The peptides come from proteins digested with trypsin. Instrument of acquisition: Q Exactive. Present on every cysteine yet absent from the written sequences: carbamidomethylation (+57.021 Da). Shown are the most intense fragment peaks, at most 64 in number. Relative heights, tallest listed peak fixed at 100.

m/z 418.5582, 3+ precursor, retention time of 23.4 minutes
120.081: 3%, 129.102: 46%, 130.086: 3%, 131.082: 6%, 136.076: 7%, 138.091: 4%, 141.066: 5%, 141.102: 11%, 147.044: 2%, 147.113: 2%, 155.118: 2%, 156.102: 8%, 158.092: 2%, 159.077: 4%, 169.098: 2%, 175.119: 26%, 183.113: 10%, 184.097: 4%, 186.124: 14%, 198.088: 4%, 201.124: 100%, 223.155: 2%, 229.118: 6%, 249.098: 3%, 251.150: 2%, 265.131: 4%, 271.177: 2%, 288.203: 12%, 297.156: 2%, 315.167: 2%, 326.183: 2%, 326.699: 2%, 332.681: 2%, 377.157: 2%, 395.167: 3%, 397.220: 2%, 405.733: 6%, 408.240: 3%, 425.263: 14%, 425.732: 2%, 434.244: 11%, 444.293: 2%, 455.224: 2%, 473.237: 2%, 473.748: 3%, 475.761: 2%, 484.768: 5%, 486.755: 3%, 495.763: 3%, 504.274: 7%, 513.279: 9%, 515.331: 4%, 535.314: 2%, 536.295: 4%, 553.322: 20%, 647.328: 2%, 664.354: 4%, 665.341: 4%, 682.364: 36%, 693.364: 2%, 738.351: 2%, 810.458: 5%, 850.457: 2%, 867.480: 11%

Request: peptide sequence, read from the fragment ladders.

Since the precursor at m/z 418.5582 has charge 3+, its neutral mass is 1252.653 Da.

Reading the y ions from the C-terminus, with water plus a proton (19.018) as the start:
y1 175.119: +156.101 = R
y2 288.203: +113.084 = L/I
y3 425.263: +137.060 = H
y4 553.322: +128.059 = Q
y5 682.364: +129.042 = E
y6 810.458: +128.094 = K
y7 867.480: +57.022 = G
Subtract the last y ion from the whole peptide (MH+): 386.18 = a gap of unknown composition

What the steps support is {386.18}GKEQHLR; they leave the rest open. L is written for L/I.

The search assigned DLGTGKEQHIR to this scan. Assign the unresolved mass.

The gap of 386.18 is DLGT, calculated 386.180.
Calculated mass 1252.652 Da; observed 1252.653 Da.

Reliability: 99%
Marked peaks: y1 at 175.119, y2 at 288.203, y3 at 425.263, y4 at 553.322, y5 at 682.364, y6 at 810.458, y6++ at 405.733, y7 at 867.480, y7++ at 434.244, y8++ at 484.768, y9++ at 513.279, b2 at 229.118, y1-NH3 at 158.092, y2-NH3 at 271.177, y3-NH3 at 408.240, y4-H2O at 535.314, y4-NH3 at 536.295, y5-H2O at 664.354, y5-NH3 at 665.341, y5-H2O++ at 332.681, y6-NH3++ at 397.220, y7-NH3 at 850.457, y7-NH3++ at 425.732, y8-H2O++ at 475.761, y9-H2O++ at 504.274, a2 at 201.124, GT-CO internal at 131.082, GT-H2O internal at 141.066, GT internal at 159.077, GK internal at 186.124, HI-CO internal at 223.155, HI internal at 251.150, GKE-H2O internal at 297.156, GKE internal at 315.167, EQH-H2O internal at 377.157, EQH internal at 395.167